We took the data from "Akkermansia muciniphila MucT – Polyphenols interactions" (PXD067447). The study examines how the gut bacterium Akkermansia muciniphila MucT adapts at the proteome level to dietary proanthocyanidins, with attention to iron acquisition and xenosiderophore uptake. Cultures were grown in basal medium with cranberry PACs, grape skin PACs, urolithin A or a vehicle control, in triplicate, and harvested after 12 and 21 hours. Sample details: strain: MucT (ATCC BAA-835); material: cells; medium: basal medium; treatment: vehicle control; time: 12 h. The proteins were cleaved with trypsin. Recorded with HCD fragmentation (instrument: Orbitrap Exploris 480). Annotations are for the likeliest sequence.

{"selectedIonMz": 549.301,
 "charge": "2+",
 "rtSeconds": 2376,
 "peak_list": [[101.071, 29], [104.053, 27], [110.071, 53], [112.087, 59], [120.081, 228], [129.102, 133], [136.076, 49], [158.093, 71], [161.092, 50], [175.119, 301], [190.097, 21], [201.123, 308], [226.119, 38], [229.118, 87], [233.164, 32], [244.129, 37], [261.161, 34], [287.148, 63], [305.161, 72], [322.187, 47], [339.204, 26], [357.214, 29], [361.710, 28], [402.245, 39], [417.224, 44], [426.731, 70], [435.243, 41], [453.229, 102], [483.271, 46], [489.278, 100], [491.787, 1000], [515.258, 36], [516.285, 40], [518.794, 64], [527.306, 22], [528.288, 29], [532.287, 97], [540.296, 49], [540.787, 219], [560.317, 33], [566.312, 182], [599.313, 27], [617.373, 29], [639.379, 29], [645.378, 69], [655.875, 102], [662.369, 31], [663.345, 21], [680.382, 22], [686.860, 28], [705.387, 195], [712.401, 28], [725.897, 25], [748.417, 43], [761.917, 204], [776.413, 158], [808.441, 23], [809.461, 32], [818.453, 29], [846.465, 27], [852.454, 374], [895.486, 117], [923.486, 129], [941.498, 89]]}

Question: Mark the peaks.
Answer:
y1 +R	175.119
y2 +F	322.187
y3 +M	453.229
y4 +I	566.312
y5++ +R	361.710
y6++ +F	435.243
y7++ +L	491.787
b2 +DL	229.118
b4 +FR	532.287
b5 +I	645.378
b6 +M	776.413
b7 +F	923.486
y1-NH3	158.093
y2-NH3	305.161
y5-NH3	705.387
y6-NH3	852.454
y6-NH3++	426.731
y7-NH3++	483.271
b4-NH3	515.258
a2	201.123
a5	617.373
a6	748.417
a7	895.486
precursor-H2O++	540.296
precursor-NH3++	540.787
internal LF-CO	233.164
internal LF	261.161
imm M	104.053
imm R-NH3	112.087
imm F	120.081

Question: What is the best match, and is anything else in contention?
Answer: DLFRIMFR (high)

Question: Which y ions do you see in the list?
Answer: y1, y2, y3, y4, y5, y6 and y7.

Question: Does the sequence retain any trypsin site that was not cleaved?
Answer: Uncut after R4; total 1.

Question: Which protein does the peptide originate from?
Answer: HlyC/CorC family transporter (Amuc_0380, B2UNA7), residues 270 to 277.